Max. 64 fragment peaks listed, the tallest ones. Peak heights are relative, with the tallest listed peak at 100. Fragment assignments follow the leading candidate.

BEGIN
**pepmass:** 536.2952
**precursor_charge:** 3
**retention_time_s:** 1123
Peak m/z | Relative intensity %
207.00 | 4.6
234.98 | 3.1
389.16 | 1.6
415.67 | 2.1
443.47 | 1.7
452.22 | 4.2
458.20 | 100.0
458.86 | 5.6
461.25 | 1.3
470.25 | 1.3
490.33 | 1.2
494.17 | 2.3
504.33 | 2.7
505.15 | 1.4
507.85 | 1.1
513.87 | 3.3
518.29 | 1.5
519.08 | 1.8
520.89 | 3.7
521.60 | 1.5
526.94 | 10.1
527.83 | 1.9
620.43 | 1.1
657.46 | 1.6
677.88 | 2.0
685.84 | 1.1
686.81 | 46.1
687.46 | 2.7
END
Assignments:
207.00	a2
234.98	b2
415.67	y8++
458.20	y13+++
494.17	b9++
686.81	y13++
Candidates:
#1 AYPESKTPLTATLSK (prob. 85%)
Elemental formula: C72H119N17O24
Intensity explained: 75%
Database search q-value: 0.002
From protein: Immunoglobulin heavy constant alpha 1 (IGHA1, P01876)
Location: 207-221
Precursor neutral mass: 1605.864 Da
Specificity: one end was not made by the enzyme
Order not shown by the fragments: A1-Y2, P3-T7, P8-L9, T10-K15

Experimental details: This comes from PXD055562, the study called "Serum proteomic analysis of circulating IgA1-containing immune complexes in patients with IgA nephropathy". Species: Homo sapiens. Digestion enzyme: trypsin. Instrument: LTQ Orbitrap Velos. Fragments were measured at unit resolution, so match them within 0.5 m/z.